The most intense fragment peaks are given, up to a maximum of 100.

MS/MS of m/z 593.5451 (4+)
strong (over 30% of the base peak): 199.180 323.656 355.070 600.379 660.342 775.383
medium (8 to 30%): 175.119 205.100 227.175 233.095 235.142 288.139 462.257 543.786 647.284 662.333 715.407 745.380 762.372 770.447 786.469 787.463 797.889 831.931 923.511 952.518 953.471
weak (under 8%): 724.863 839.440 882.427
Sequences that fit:
  QQAHQALAAEIEQAHQQWQR, 90%
Modified residues: none
Backbone bonds with an ion: 7 of 19
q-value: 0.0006
Species: Pseudomonas putida
Measured neutral mass: 2370.151 Da
Fragment assignments: y1+ = 175.119; y5+ = 745.380; y6+ = 882.427; y7+ = 953.471; y10++ = 662.333; y12++ = 762.372; y13++ = 797.889; b5-H2O++ = 288.139; b6-NH3+ = 647.284; b6-H2O++ = 323.656

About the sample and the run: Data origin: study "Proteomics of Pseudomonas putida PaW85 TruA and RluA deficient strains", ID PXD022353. The material is from Pseudomonas putida KT2440. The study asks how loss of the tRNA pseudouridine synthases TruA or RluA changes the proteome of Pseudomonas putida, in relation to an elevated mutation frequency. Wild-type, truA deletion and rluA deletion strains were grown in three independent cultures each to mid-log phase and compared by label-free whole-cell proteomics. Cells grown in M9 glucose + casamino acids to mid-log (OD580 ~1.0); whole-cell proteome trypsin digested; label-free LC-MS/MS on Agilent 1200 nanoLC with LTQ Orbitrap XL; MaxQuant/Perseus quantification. Sample conditions: strain: PaW85 (KT2440 isogenic); material: whole cells; genotype: truA deletion; medium: M9 glucose + casamino acids; time: mid-log phase. The proteins were cleaved with trypsin. The peptides were measured on LTQ Orbitrap XL.